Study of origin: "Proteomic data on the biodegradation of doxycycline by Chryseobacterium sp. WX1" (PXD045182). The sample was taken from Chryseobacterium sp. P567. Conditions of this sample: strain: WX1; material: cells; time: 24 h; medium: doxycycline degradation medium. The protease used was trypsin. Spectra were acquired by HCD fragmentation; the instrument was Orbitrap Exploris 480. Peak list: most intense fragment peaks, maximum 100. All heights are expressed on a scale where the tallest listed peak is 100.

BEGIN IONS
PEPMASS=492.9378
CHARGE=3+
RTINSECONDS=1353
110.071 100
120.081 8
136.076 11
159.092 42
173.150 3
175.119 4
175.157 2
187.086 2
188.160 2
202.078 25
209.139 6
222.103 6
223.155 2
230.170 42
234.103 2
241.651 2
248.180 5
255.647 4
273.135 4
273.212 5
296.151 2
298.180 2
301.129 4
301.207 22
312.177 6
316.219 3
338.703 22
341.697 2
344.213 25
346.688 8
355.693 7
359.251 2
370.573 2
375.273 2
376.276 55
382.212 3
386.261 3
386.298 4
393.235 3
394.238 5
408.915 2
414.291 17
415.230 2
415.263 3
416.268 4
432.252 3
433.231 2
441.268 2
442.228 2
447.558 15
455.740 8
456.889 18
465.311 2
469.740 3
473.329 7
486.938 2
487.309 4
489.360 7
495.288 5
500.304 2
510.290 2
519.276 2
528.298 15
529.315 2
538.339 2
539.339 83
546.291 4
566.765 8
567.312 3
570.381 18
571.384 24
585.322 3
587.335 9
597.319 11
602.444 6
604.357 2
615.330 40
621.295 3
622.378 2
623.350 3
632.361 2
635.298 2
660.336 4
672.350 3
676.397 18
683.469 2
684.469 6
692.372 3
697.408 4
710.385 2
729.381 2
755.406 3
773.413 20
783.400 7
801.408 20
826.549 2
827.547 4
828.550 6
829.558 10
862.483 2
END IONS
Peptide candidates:
- (tmt)-NPSSWHYK(tmt) (confident)
Mods: a TMT 6/10/11-plex tag on the N-terminus and a TMT 6/10/11-plex tag on K8; Elemental formula: C63[13C]8H103N15[15N]2O17; Matched intensity: 58%; Bonds covered: 7 of 7; Measured neutral mass: 1475.792 Da
Identified fragments: 110.071 immonium H | 539.339 y2 | 376.276 y1 | 230.170 tag ion | 159.092 immonium W | 615.330 b4 | 344.213 b1 | 338.703 y3^2 | 773.413 a5 | 801.408 b5 | 676.397 y3 | 528.298 b3 | 597.319 b4-18 | 136.076 immonium Y | 587.335 a4 | 783.400 b5-18 | 273.135 internal HY-28 | 301.129 internal HY | 469.740 b6^2 | 316.219 a1 | 510.290 b3-18 | 500.304 a3 | 862.483 y4 | 441.268 b2 | 359.251 y1-17 | 486.938 prec-18^3